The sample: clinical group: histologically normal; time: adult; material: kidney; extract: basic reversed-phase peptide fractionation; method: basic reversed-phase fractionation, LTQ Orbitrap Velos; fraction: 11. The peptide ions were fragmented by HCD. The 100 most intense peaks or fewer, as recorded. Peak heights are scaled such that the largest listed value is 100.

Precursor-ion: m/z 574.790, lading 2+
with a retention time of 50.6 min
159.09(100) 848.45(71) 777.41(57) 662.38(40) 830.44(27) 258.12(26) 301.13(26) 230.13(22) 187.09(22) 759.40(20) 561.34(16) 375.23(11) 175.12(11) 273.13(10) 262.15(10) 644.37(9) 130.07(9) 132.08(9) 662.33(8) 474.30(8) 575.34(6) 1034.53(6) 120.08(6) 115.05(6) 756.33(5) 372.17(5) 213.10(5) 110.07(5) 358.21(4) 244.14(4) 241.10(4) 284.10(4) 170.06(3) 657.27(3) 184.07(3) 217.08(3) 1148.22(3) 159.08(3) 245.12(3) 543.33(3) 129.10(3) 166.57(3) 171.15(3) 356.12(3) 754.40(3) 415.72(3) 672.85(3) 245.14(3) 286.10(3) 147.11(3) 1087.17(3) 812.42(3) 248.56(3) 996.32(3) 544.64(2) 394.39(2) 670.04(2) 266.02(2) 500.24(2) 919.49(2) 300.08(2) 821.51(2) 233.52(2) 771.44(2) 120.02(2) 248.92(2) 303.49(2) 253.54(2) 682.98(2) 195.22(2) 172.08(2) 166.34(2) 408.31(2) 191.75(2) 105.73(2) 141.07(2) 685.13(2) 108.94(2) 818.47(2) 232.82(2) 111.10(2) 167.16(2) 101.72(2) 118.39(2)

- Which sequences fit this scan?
  (carb)-AWADTSVLSR
Match probability: 99%
Next best: none in contention

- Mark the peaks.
  175.12 (y1), 262.15 (y2), 375.23 (y3), 474.30 (y4), 561.34 (y5), 662.38 (y6), 777.41 (y7), 848.45 (y8), 1034.53 (y9), 115.05 (b1), 301.13 (b2), 372.17 (b3), 244.14 (y2-H2O), 245.12 (y2-NH3), 358.21 (y3-NH3), 543.33 (y5-H2O), 644.37 (y6-H2O), 759.40 (y7-H2O), 830.44 (y8-H2O), 415.72 (y8-H2O++), 657.27 (b6-H2O), 756.33 (b7-H2O), 273.13 (a2), 217.08 (internal DT), 230.13 (internal WA-CO), 258.12 (internal WA), 159.09 (immonium W)

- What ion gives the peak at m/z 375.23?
  m/z 375.23, ion y3, the last 3 residues (LSR), charge 1+.

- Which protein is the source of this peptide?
  Methylmalonate-semialdehyde/malonate-semialdehyde dehydrogenase [acylating], mitochondrial (ALDH6A1, Q02252), residues 92 to 101.

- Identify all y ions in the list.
  y1, y2, y3, y4, y5, y6, y7, y8 and y9.

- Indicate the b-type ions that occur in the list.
  b1, b2 and b3.